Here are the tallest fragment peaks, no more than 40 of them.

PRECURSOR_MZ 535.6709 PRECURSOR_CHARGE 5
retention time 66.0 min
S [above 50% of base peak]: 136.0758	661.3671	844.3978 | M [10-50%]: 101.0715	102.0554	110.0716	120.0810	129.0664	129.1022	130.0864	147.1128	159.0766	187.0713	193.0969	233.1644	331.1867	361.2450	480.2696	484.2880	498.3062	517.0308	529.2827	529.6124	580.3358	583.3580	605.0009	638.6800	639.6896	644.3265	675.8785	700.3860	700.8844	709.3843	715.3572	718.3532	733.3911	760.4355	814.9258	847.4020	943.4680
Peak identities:
* 147.1128 = y1 +K
* 484.2880 = y4 +SHL
* 583.3580 = y5 +V
* 675.8785 = y13²⁺
* 733.3911 = y14²⁺ +D
* 814.9258 = y15²⁺ +Y
* 718.3532 = b6
* 847.4020 = b7 +E
* 129.1022 = y1-H2O
* 130.0864 = y1-NH3
* 233.1644 = a2
* 101.0715 = int(AG-CO)
* 129.0664 = int(AG)
* 159.0766 = int(GE-CO)
* 187.0713 = int(GE)
* 102.0554 = immonium E
* 110.0716 = immonium H
* 120.0810 = immonium F
* 136.0758 = immonium Y
Candidate peptides:
* IFRDGEEAGAYDGPRTADGIVSHLK (probable, 90%)
Modified residues: none
Elemental formula: C116H180N34O39
Precursor mass error: +1.3 ppm
Share of listed intensity explained: 55%
Protein match: Protein disulfide-isomerase A3 (Pdia3, P27773)
Neutral mass: 2673.318 Da

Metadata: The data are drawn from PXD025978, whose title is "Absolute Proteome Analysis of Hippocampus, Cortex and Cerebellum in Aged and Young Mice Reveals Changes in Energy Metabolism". The sample was prepared from Mus musculus. Digestion of the proteins employed trypsin. The measurements used Q Exactive HF as the mass spectrometer and HCD for fragmentation.